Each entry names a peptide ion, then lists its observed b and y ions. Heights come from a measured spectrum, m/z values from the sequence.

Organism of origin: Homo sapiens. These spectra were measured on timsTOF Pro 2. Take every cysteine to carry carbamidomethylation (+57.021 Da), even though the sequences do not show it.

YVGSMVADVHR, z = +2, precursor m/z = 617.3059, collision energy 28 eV
263.139[0.15] [b2];
407.193[0.79] [b4];
526.273[1.00] [y4];
538.233[0.26] [b5];
597.310[0.52] [y5];
637.301[0.49] [b6];
696.379[0.52] [y6];
708.339[0.41] [b7];
827.419[0.99] [y7];
914.451[0.42] [y8];
971.473[0.78] [y9];
1059.493[0.34] [b10];
1070.541[0.24] [y10]

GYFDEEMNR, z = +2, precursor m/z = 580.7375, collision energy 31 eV
221.092[0.82] [b2];
289.162[0.47] [y2];
420.202[0.42] [y3];
549.245[0.78] [y4];
678.288[1.00] [y5];
793.315[0.66] [y6];
940.383[0.80] [y7]

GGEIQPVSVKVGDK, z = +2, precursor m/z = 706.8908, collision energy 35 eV
244.093[0.35] [b3];
319.161[0.36] [y3];
357.177[0.19] [b4];
418.230[0.31] [y4];
485.235[0.41] [b5];
546.325[0.31] [y5];
582.288[0.10] [b6];
645.393[0.04] [y6];
681.357[0.25] [b7];
732.425[0.14] [y7];
768.389[0.23] [b8];
831.493[0.28] [y8];
928.546[1.00] [y9];
995.552[0.27] [b10];
1056.605[0.22] [y10];
1094.620[0.20] [b11];
1266.669[0.09] [b13]